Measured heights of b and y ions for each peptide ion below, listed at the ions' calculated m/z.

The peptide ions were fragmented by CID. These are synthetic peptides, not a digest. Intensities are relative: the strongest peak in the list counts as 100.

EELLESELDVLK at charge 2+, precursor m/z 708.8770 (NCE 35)
[259.092, 7] <b(2)>; [260.197, 9] <y(2)>; [359.265, 7] <y(3)>; [372.177, 13] <b(3)>; [474.292, 27] <y(4)>;
[485.261, 9] <b(4)>; [523.292, 2] <y(9)++>; [579.834, 13] <y(10)++>; [587.376, 19] <y(5)>; [614.303, 15] <b(5)>;
[701.335, 3] <b(6)>; [716.419, 12] <y(6)>; [803.451, 99] <y(7)>; [830.378, 3] <b(7)>; [932.494, 100] <y(8)>;
[943.462, 8] <b(8)>; [1045.578, 28] <y(9)>; [1058.489, 5] <b(9)>; [1157.557, 8] <b(10)>; [1158.662, 21] <y(10)>;
[1270.641, 7] <b(11)>

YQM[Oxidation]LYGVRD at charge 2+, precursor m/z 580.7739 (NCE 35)
[290.146, 27] <y(2)>; [292.129, 38] <b(2)>; [389.214, 7] <y(3)>; [435.213, 8] <y(7)++>; [439.165, 20] <b(3)>;
[446.236, 59] <y(4)>; [499.242, 39] <y(8)++>; [514.255, 44] <b(8)++>; [552.249, 29] <b(4)>; [609.299, 43] <y(5)>;
[715.312, 26] <b(5)>; [722.383, 43] <y(6)>; [772.333, 5] <b(6)>; [869.419, 100] <y(7)>; [871.402, 27] <b(7)>;
[997.477, 7] <y(8)>

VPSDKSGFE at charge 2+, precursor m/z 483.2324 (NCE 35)
[197.128, 5] <b(2)>; [385.172, 2] <y(7)++>; [399.187, 2] <b(4)>; [409.706, 4] <b(8)++>; [433.698, 100] <y(8)++>;
[439.182, 3] <y(4)>; [567.277, 3] <y(5)>; [614.314, 1] <b(6)>; [682.304, 2] <y(6)>; [769.336, 16] <y(7)>;
[818.404, 3] <b(8)>; [866.389, 7] <y(8)>

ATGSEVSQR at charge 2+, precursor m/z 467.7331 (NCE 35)
[173.092, 18] <b(2)>; [175.119, 13] <y(1)>; [245.143, 8] <y(4)++>; [303.178, 13] <y(2)>; [309.664, 2] <y(5)++>;
[317.146, 11] <b(4)>; [353.180, 1] <y(6)++>; [381.691, 16] <y(7)++>; [390.210, 100] <y(3)>; [432.215, 24] <y(8)++>;
[446.188, 29] <b(5)>; [489.278, 43] <y(4)>; [545.257, 18] <b(6)>; [618.321, 15] <y(5)>; [705.353, 21] <y(6)>;
[760.347, 6] <b(8)>; [762.374, 100] <y(7)>

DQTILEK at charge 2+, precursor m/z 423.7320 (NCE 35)
[147.113, 4] <y(1)>; [244.093, 39] <b(2)>; [276.155, 6] <y(2)>; [345.140, 4] <b(3)>; [366.219, 2] <y(6)++>;
[389.239, 13] <y(3)>; [458.225, 3] <b(4)>; [502.324, 13] <y(4)>; [571.309, 3] <b(5)>; [603.371, 100] <y(5)>;
[700.351, 7] <b(6)>

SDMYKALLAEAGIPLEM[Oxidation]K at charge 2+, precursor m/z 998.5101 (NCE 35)
[294.148, 2] <y(2)>; [334.107, 2] <b(3)>; [423.191, 5] <y(3)>; [497.170, 6] <b(4)>; [536.275, 3] <y(4)>;
[561.779, 1] <b(10)++>; [597.297, 1] <b(11)++>; [625.265, 3] <b(5)>; [633.328, 80] <y(5)>; [682.350, 3] <b(13)++>;
[696.302, 10] <b(6)>; [746.412, 7] <y(6)>; [750.429, 3] <y(14)++>; [787.418, 1] <b(15)++>; [803.433, 24] <y(7)>;
[809.386, 21] <b(7)>; [831.960, 3] <y(15)++>; [851.940, 2] <b(16)++>; [874.470, 23] <y(8)>; [897.481, 15] <y(16)++>;
[922.470, 30] <b(8)>; [925.457, 4] <b(17)++>; [954.994, 10] <y(17)++>; [1003.513, 5] <y(9)>; [1074.550, 39] <y(10)>;
[1122.550, 20] <b(10)>; [1187.634, 26] <y(11)>; [1193.587, 21] <b(11)>; [1250.609, 14] <b(12)>; [1300.718, 16] <y(12)>;
[1363.693, 100] <b(13)>; [1371.755, 19] <y(13)>; [1460.745, 2] <b(14)>; [1499.850, 3] <y(14)>; [1573.829, 8] <b(15)>;
[1702.872, 10] <b(16)>; [1849.907, 2] <b(17)>